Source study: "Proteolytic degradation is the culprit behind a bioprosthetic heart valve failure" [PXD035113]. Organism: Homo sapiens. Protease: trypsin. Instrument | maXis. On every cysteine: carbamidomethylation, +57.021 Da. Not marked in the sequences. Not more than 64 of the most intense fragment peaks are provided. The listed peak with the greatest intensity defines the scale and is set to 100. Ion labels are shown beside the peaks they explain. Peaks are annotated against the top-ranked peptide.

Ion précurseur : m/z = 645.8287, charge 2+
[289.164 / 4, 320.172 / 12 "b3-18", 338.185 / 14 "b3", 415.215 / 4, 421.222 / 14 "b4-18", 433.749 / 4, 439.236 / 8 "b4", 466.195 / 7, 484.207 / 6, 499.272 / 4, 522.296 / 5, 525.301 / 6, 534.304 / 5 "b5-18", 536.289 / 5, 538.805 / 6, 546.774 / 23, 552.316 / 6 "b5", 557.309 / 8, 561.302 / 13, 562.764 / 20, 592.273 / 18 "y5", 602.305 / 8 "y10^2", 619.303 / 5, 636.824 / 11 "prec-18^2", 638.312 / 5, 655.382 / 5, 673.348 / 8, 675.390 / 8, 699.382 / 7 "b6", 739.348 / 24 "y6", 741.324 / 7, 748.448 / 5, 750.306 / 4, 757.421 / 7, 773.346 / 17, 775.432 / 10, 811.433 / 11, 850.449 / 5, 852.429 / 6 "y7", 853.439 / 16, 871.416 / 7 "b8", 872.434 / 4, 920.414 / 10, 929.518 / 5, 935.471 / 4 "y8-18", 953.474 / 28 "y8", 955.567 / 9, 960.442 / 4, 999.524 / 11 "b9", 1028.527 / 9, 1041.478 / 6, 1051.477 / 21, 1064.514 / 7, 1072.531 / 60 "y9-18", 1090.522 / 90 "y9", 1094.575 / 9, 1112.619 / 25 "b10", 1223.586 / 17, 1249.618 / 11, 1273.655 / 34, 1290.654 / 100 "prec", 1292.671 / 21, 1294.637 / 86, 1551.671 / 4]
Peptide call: SLHTLFGDKLC
Probability correct: 0.99
Modified residues: only the fixed ones | Calculated mass: 1289.6438 Da | Intensity explained: 49% | Backbone bonds with an ion: 9 of 10 | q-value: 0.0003 | Specificity: one end was not made by the enzyme